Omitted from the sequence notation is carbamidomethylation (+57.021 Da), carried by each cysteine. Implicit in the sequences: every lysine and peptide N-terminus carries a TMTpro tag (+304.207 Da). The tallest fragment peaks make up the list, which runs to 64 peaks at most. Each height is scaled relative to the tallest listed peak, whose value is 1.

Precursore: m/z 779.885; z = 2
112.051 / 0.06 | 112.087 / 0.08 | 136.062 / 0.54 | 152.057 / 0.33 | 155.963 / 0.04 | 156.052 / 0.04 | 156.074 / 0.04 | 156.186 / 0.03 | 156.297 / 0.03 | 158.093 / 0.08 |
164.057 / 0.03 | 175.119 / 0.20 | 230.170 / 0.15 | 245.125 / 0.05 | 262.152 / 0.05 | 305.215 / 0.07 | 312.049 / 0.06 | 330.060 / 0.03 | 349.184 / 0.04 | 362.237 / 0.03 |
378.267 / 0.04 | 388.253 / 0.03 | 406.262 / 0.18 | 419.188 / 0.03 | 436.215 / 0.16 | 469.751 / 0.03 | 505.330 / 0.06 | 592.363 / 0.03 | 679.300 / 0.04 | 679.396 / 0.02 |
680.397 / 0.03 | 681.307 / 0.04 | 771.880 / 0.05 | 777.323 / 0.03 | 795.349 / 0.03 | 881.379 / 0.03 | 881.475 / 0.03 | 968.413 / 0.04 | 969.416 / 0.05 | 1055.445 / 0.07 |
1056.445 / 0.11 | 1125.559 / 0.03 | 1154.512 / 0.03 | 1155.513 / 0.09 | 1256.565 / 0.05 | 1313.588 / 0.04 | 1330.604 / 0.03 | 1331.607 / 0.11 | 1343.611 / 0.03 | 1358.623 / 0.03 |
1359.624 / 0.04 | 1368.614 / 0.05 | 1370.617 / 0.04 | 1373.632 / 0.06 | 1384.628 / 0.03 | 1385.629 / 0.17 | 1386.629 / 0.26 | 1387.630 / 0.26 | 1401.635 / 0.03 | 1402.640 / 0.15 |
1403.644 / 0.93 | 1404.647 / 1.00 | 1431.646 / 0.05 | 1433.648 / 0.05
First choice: TVSSSNGGESSSR
Match probability: 0.99
Elemental formula: C54[13C]7H104N18[15N]2O27
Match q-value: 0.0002
Protein's organism: Homo sapiens
Fragment ions: 112.087 imm. R-NH3, 158.093 y1-NH3, 175.119 y1, 245.125 y2-NH3, 262.152 y2, 305.215 whole tag, 349.184 y3, 378.267 a1, 406.262 b1, 419.188 y4-NH3, 436.215 y4, 505.330 b2, 592.363 b3, 679.300 y7, 679.396 b4

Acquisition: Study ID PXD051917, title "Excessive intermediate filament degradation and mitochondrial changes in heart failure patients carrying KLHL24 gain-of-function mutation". This sample is of Homo sapiens origin. enzyme=trypsin. MS/MS on Orbitrap Exploris 480, fragmentation by HCD.